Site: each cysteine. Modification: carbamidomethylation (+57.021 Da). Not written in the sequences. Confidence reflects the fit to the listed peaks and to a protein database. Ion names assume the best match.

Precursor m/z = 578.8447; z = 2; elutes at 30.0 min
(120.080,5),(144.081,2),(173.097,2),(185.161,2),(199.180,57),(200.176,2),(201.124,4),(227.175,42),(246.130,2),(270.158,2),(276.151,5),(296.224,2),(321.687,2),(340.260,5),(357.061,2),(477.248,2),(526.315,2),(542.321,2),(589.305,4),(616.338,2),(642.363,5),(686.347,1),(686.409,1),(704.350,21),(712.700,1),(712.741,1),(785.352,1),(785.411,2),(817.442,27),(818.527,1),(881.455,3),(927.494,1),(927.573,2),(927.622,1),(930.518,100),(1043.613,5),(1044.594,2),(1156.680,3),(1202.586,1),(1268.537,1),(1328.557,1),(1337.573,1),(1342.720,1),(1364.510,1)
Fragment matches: y(8) = 930.518, a(2) = 199.180, b(2) = 227.175, y(7) = 817.442, y(6) = 704.350, b(3) = 340.260, y(9) = 1043.613, y(2) = 276.151, precursor = 1156.680, y(6)-H2O = 686.347
First choice: LILLDLAEEK
Est. probability: 99%
Share of listed intensity explained: 78%
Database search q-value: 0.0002
Neutral mass: 1155.675 Da
Order taken from the database: D5-E8, E9-K10

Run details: Recorded for this sample: organism: Schwanniomyces etchellsii; strain: CECT 11406; material: yeast cells. Digest: trypsin. Instrument = TripleTOF 6600+.